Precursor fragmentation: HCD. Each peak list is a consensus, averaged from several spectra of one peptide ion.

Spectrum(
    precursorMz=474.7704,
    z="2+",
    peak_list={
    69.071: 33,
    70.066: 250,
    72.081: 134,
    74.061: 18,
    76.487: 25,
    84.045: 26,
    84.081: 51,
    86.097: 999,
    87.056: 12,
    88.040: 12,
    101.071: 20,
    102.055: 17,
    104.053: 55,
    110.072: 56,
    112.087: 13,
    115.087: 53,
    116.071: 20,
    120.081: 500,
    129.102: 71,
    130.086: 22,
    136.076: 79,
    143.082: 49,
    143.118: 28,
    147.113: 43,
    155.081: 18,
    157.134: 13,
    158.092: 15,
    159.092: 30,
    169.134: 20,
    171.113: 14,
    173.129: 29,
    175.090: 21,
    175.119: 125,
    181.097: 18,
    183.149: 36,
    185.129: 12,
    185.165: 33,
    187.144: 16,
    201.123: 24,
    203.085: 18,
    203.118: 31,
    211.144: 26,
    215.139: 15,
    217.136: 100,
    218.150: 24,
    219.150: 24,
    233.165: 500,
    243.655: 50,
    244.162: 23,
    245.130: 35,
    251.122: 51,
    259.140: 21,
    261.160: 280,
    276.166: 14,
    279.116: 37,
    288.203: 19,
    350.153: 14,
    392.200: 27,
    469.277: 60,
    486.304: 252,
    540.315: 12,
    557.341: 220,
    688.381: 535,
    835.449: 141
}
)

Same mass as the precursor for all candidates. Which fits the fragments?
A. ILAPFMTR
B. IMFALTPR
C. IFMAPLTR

Answer: C

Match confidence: 0.99
Fragment ions:
- immonium P, 70.066
- immonium T, 74.061
- immonium L/I, 86.097
- immonium M, 104.053
- immonium R-NH3, 112.087
- immonium F, 120.081
- y1-NH3, 158.092
- int MA-CO, 175.090
- y1, 175.119
- int PL-CO, 183.149
- int LT-CO, 187.144
- int MA, 203.085
- int PL, 211.144
- int LT, 215.139
- a2, 233.165
- y4²⁺, 243.655
- y4²⁺+i, 244.162
- int FM-CO, 251.122
- y2-NH3, 259.140
- b2, 261.160
- y2, 276.166
- int FM, 279.116
- int FMA, 350.153
- b3, 392.200
- y4-NH3, 469.277
- y4, 486.304
- y5-NH3, 540.315
- y5, 557.341
- y6, 688.381
- y7, 835.449